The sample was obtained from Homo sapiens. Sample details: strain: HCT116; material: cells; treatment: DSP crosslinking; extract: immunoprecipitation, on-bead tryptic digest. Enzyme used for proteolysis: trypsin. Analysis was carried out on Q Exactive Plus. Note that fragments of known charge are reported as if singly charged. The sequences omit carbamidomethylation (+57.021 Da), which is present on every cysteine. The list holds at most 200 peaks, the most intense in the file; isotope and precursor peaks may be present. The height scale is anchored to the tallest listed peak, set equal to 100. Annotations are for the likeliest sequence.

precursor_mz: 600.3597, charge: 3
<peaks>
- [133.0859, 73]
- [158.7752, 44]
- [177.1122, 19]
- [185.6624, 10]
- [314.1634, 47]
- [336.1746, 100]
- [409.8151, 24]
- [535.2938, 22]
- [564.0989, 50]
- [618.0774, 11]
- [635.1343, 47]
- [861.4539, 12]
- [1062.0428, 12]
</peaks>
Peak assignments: no assignments
Interpretation: AVSSANPLLRVFIQKR
Confidence: 60%
Neutral mass: 1798.057 Da